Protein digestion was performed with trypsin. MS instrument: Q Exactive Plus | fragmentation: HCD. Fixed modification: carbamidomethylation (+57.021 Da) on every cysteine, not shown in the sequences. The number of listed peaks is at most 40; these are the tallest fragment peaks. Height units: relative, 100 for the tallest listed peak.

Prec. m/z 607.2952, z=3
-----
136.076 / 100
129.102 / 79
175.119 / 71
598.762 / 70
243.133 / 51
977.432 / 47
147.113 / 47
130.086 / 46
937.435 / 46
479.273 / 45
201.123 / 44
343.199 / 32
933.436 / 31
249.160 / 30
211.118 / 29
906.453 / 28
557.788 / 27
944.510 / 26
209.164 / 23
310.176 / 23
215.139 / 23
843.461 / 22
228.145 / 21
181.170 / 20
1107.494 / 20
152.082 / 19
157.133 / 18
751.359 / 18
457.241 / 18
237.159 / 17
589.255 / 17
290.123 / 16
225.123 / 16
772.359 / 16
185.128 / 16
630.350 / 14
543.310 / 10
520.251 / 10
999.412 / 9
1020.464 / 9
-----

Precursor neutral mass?
The expression (m/z − 1.00728) × 3 evaluates to 1818.864 Da.

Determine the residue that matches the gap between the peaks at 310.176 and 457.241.
Difference 147.065, in line with phenylalanine (F) (residue mass 147.068).

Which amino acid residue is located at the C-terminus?
Lysine, i.e. K.

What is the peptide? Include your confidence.
ARPPGPHSSPSYEFYK (0.99)

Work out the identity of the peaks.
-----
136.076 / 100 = Imm-Y
129.102 / 79 = y1-H2O
175.119 / 71 = unknown
598.762 / 70 = unknown
243.133 / 51 = unknown
977.432 / 47 = unknown
147.113 / 47 = y1
130.086 / 46 = y1-NH3
937.435 / 46 = unknown
479.273 / 45 = b5
201.123 / 44 = unknown
343.199 / 32 = unknown
933.436 / 31 = y7
249.160 / 30 = unknown
211.118 / 29 = b2-NH3
906.453 / 28 = unknown
557.788 / 27 = unknown
944.510 / 26 = unknown
209.164 / 23 = unknown
310.176 / 23 = y2
215.139 / 23 = unknown
843.461 / 22 = unknown
228.145 / 21 = b2
181.170 / 20 = unknown
1107.494 / 20 = y9
152.082 / 19 = unknown
157.133 / 18 = unknown
751.359 / 18 = unknown
457.241 / 18 = y3
237.159 / 17 = unknown
589.255 / 17 = unknown
290.123 / 16 = unknown
225.123 / 16 = unknown
772.359 / 16 = unknown
185.128 / 16 = unknown
630.350 / 14 = unknown
543.310 / 10 = unknown
520.251 / 10 = unknown
999.412 / 9 = unknown
1020.464 / 9 = y8
-----

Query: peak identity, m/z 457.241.
The peak at m/z 457.241 is y3: the last 3 residues (FYK), charge 1+.

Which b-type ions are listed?
b2 and b5.